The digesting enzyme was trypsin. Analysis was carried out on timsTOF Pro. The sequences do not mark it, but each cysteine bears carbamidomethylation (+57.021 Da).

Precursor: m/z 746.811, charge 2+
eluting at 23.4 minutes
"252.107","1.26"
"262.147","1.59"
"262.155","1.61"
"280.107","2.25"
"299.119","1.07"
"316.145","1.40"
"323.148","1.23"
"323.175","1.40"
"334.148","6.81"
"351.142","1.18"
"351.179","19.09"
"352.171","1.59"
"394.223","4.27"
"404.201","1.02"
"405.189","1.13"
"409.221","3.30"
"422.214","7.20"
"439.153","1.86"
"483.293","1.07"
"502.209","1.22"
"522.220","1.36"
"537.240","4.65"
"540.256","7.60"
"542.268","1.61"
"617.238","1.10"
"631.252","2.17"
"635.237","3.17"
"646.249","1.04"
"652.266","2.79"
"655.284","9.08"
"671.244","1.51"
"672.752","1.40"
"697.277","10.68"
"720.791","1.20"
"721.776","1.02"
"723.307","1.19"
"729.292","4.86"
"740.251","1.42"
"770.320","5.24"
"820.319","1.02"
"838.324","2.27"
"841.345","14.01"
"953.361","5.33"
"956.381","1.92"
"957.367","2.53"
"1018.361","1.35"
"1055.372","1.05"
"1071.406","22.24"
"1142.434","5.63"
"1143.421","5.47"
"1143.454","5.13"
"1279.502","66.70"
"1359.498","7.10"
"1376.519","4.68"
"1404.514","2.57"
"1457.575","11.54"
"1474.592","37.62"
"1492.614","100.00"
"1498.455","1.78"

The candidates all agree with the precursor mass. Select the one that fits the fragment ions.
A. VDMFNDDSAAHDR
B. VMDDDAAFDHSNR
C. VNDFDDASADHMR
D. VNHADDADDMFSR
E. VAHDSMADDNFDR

The answer is D, VNHADDADDMFSR.

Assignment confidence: 0.99
Explained peaks: 262.147: y2, 409.221: y3, 540.256: y4, 655.284: y5, 770.320: y6, 841.345: y7, 956.381: y8, 1071.406: y9, 1142.434: y10, 1279.502: y11, 697.277: y12 2+, 351.179: b3, 422.214: b4, 537.240: b5, 652.266: b6, 723.307: b7, 838.324: b8, 953.361: b9, 631.252: y11-H2O 2+, 1376.519: y12-NH3, 334.148: b3-NH3, 404.201: b4-H2O, 405.189: b4-NH3, 635.237: b6-NH3, 820.319: b8-H2O, 394.223: a4, 1492.614: precursor, 252.107: int. NH, 323.148: int. NHA